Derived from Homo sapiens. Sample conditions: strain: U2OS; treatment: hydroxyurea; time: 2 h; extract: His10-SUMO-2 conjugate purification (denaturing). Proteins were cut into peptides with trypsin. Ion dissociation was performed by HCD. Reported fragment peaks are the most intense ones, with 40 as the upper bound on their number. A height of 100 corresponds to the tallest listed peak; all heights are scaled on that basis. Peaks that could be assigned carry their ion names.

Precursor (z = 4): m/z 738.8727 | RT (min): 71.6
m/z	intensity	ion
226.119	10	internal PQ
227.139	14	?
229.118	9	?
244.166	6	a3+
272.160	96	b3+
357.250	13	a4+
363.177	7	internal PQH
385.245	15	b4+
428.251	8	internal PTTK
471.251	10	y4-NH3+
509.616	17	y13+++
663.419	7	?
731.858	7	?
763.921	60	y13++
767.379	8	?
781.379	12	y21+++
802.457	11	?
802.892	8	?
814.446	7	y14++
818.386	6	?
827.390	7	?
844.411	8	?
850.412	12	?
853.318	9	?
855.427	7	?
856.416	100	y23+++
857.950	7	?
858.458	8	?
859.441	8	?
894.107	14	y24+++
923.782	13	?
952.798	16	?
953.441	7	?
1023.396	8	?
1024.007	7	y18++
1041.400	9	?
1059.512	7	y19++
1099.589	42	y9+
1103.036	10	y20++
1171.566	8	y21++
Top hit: SALIPQHSAGC(cam)DSTPTTKPQWSLELAR selected as M+1 (90%)
Share of listed intensity explained: 70%
Bond coverage: 9 of 26
Source protein: Transcription initiation factor TFIID subunit 2 (TAF2, Q6P1X5)
Protein positions: 1083-1109
Organism: Homo sapiens
Neutral mass: 2951.462 Da (M+1 peak)
Order not shown by the fragments: S1-L3, P5-Q6, G10-S13, P15-K18, P19-R27